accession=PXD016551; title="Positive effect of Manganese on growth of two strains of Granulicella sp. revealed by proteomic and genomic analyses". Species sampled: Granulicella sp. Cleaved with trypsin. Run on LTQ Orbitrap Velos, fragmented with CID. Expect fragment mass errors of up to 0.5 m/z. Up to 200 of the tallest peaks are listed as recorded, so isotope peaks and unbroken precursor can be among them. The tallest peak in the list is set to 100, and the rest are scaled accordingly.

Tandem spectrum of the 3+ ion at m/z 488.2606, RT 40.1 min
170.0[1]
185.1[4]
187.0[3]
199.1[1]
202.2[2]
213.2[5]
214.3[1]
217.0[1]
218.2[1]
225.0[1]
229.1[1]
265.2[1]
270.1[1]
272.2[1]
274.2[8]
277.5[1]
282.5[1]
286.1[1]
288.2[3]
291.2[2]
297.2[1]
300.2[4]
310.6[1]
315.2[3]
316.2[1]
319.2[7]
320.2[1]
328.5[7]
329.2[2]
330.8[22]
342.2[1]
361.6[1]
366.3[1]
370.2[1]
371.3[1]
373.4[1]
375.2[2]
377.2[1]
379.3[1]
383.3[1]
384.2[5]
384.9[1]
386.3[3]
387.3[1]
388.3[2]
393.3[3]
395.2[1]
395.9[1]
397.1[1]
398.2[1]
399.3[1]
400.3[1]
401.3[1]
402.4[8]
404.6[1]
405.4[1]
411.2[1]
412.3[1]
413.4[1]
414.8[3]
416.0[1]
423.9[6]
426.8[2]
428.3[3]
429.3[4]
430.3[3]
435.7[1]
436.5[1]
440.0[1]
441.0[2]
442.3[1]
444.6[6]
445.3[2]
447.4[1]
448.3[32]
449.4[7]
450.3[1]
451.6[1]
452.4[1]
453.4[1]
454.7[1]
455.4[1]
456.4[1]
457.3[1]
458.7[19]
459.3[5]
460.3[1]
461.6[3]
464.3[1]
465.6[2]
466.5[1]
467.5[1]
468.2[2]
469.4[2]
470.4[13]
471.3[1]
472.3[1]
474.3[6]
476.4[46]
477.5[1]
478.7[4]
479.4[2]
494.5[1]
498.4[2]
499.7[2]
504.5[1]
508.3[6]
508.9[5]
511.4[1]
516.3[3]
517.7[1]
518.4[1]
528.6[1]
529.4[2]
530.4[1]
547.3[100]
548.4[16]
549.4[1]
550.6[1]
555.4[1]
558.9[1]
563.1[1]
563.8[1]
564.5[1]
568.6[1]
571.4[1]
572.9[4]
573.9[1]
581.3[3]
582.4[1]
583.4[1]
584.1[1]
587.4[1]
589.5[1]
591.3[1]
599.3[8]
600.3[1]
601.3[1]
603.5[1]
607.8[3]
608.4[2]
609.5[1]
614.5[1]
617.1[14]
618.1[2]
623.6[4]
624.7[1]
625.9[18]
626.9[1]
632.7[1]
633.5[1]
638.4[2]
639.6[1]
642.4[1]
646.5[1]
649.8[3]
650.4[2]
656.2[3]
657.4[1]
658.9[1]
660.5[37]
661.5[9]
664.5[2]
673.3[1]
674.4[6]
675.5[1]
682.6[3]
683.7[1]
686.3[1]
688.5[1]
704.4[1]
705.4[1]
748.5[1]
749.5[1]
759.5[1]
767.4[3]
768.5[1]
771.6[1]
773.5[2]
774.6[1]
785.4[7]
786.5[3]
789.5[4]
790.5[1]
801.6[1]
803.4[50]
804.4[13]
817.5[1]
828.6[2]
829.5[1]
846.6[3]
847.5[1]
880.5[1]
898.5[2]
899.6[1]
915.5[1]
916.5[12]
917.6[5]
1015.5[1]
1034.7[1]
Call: VLDTSTGEIVETAK
Certainty: almost certain, 99%
PTMs: none | Calculated monoisotopic mass: 1461.7563 Da | Error: +2.5 ppm | Bond coverage: 9 of 13 | Protein: Small ribosomal subunit protein uS10 (rpsJ, A0A7W7ZB47) | Measured neutral mass: 1461.760 Da
Assigned peaks:
- 213.2: b2
- 319.2: y3
- 330.8: y6 2+
- 402.4: b8 2+
- 423.9: y8 2+
- 429.3: b4
- 448.3: y4
- 449.4: y4 isotope
- 458.7: b9 2+
- 474.3: y9 2+
- 516.3: b5
- 547.3: y5
- 548.4: y5 isotope
- 572.9: b11 2+
- 617.1: y12-H2O 2+
- 625.9: y12 2+
- 660.5: y6
- 661.5: y6 isotope
- 674.4: b7
- 675.5: b7 isotope
- 785.4: b8-H2O
- 786.5: b8-H2O isotope
- 789.5: y7
- 790.5: y7 isotope
- 803.4: b8
- 804.4: b8 isotope
- 846.6: y8
- 847.5: y8 isotope
- 916.5: b9
- 917.6: b9 isotope